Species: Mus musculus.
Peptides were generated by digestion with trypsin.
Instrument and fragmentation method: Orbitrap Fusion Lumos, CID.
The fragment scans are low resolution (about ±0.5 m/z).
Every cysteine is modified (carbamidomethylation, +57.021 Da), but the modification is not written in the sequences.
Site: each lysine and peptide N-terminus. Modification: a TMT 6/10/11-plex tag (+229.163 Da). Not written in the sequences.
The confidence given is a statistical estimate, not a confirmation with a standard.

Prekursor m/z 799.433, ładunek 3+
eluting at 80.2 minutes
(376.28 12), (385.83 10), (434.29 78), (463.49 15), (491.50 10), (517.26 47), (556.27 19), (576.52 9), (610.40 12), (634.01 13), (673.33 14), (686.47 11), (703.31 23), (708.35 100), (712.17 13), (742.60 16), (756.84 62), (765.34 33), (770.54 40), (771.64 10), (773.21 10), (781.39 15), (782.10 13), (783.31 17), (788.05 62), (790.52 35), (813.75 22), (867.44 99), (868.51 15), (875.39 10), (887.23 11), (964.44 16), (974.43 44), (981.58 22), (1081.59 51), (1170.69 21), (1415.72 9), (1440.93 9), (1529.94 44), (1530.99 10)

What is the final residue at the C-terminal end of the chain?
Lysine [K].

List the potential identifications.
1) MGNLQNSPVNMNPPPLSK [99%]

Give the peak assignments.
{"376.28": "y1", "463.49": "y2", "576.52": "y3", "673.33": "y4", "770.54": "y5", "385.83": "y5^2", "867.44": "y6", "434.29": "y6^2", "981.58": "y7", "491.50": "y7^2", "712.17": "y11^2", "773.21": "b5", "887.23": "b6", "974.43": "b7", "1170.69": "b9", "1415.72": "b11", "708.35": "b11^2", "1529.94": "b12", "765.34": "b12^2", "813.75": "b13^2", "964.44": "y7-NH3", "634.01": "b10-H2O^2", "771.64": "y5 isotope", "868.51": "y6 isotope", "1530.99": "b12 isotope"}

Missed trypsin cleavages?
No missed sites.

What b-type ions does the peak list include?
b5, b6, b7, b9, b11, b12 and b13.

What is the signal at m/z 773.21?
The ion b5 gives the peak at m/z 773.21; it corresponds to the first 5 residues (MGNLQ), charge 1+.